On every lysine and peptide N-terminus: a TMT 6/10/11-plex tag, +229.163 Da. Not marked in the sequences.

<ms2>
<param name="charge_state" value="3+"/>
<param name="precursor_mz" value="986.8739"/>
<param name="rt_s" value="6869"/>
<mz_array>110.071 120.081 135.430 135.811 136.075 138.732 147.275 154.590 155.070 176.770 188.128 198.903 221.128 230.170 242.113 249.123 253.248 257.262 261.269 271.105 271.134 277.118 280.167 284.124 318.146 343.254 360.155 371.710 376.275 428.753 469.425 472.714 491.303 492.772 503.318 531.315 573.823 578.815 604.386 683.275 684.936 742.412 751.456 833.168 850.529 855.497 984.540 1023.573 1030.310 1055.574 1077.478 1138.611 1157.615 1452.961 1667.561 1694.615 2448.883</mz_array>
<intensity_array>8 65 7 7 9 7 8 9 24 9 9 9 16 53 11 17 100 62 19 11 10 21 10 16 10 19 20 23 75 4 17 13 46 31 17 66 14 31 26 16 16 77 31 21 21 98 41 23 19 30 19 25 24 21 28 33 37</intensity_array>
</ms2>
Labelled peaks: y1+ = 376.275; y2+ = 491.303; y3+ = 604.386; y4+ = 751.456; y5+ = 850.529; b1+ = 343.254; b3+ = 531.315; b5+ = 742.412; b6+ = 855.497; b7+ = 984.540; b8+ = 1055.574; y18-NH3++ = 1157.615; b9-H2O+ = 1138.611; a3+ = 503.318; int. TF-CO = 221.128; int. TF = 249.123; int. FE = 277.118; immonium F = 120.081; intact tag = 230.170
Proposed sequence: IGMPNLEATFETLVDTFVFLDK (almost certain, 99%)
Chemical formula: C132[13C]8H218N26[15N]2O39S
Theoretical neutral mass: 2957.5866 Da
Precursor mass error: +4.5 ppm
Intensity explained: 51%
Backbone bonds with an ion: 11 of 21
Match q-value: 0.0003
Protein match: Calcium-binding protein cml21 (KIW84_043317, A0A9D4XH71)
Position in protein: 138-159
Organism: Pisum sativum
Residues whose order the peaks leave open: G2-M3, P4-N5, T9-F17

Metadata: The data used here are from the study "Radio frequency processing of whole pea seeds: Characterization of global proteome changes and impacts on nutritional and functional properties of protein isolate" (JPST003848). The sample was prepared from Lathyrus oleraceus subsp. oleraceus. Protein isolate from pea seeds, TMT labelling, fractionation into 8 fractions per plex, LC-MS/MS on Q Exactive. Conditions of this sample: material: seed protein isolate. Digestion enzyme: trypsin. Acquisition was done on Q Exactive.